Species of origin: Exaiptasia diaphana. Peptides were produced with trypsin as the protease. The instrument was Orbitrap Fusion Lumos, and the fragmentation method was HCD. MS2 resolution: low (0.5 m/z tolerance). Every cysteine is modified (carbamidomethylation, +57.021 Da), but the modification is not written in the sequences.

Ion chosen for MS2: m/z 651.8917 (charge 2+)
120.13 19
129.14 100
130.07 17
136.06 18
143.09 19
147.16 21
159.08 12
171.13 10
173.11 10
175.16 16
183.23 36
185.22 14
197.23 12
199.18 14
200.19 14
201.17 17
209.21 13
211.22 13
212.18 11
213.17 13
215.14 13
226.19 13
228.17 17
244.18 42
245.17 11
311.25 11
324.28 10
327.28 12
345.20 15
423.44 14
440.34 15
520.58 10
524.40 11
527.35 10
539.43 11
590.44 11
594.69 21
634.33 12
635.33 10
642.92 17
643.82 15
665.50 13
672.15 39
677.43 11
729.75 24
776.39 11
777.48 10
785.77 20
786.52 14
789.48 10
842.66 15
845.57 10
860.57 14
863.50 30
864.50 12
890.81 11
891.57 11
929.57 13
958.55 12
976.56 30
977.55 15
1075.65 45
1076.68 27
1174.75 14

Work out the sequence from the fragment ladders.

The 2+ precursor ion, m/z 651.8917, has neutral mass 1301.769 Da.

y-ion ladder, read starting at the C-terminus, from H2O plus a proton (19.018):
y1 147.16: +128.14 = K/Q
y2 244.18: +97.02 = P
y3 345.20: +101.02 = T
y? 677.43: +332.23 = a stretch of undetermined residues
y? 776.39: +98.96 = V
y? 863.50: +87.11 = S
y? 976.56: +113.06 = L/I
y? 1075.65: +99.09 = V
y? 1174.75: +99.10 = V
Last y ion to MH+: 128.03 = K/Q

b-ion ladder, read starting at the N-terminus, from a single proton (1.007):
b2 228.17: +227.16 = a mass that would fit A + R, or K/Q + V, or L/I + N
b3 327.28: +99.11 = V
b4 440.34: +113.06 = L/I
b5 527.35: +87.01 = S
b? 958.55: +431.20 = a stretch of undetermined residues
From the last b ion up to MH+ less water: 326.22 = tentatively Y + Y

So far the sequence reads (K/Q)VVLSV{332.23}TP(K/Q), with masses in place of the unread parts. Any L could be I.

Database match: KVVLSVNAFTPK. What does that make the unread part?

Gap 332.23 -> NAF (332.148)
Its calculated mass is 1301.771 Da, and the precursor gives 1301.769.

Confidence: secure
Fragment assignments: 120.13 is immonium F; 129.14 is y1-H2O; 147.16 is y1; 200.19 is a2; 211.22 is b2-NH3; 226.19 is y2-H2O; 228.17 is b2; 244.18 is y2; 327.28 is b3; 345.20 is y3; 440.34 is b4; 527.35 is b5; 642.92 is precursor-H2O++; 677.43 is y6; 776.39 is y7; 863.50 is y8; 864.50 is y8 13C; 958.55 is b9; 976.56 is y9; 977.55 is y9 13C; 1075.65 is y10; 1076.68 is y10 13C; 1174.75 is y11